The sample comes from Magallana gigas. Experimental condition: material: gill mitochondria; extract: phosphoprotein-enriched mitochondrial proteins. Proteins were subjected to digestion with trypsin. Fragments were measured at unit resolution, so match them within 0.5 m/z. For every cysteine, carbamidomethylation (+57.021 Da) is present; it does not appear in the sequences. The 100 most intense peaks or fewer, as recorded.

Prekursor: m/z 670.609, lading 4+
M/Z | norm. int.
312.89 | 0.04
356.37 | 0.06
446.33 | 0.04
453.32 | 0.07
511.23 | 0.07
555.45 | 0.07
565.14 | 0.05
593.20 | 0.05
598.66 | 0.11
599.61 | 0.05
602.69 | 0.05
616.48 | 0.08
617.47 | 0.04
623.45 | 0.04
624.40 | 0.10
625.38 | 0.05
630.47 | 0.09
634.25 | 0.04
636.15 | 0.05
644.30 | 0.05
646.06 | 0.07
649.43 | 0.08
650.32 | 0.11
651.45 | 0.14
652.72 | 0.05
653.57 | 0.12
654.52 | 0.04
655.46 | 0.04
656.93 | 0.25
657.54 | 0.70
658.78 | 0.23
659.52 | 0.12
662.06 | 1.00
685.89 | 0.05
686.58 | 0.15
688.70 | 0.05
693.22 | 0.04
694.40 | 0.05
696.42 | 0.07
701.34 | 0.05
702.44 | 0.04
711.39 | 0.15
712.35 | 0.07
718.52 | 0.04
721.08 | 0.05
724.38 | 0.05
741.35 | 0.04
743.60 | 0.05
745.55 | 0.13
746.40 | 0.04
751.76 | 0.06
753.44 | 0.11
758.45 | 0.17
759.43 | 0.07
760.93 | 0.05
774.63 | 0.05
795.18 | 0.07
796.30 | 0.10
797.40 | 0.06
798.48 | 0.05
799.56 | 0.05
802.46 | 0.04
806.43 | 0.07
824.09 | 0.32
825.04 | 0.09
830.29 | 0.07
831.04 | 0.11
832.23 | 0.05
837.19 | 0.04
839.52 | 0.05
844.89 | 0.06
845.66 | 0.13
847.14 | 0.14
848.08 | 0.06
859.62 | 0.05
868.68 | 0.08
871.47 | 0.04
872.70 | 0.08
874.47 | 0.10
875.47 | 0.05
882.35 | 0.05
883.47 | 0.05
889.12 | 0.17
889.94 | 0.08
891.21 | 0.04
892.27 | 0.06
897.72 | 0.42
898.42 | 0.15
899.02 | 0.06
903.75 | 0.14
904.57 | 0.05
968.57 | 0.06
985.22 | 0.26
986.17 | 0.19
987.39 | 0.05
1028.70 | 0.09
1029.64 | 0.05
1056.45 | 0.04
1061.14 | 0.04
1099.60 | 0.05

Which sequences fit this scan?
{"PSTPQLSPQEEQEKLLEEGISIVK": "99%"}

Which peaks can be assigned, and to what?
446.33,y4
511.23,b5
616.48,y6
624.40,b6
625.38,b6 M+1
662.06,b12^2
711.39,b7
712.35,b7 M+1
745.55,y7
746.40,y7 M+1
847.14,b15^2
874.47,y8
875.47,y8 M+1
903.75,b16^2
985.22,y17^2
1028.70,y18^2

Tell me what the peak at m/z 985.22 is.
m/z 985.22 is identified as y17^2, representing the last 17 residues (PQEEQEKLLEEGISIVK), charge 2+.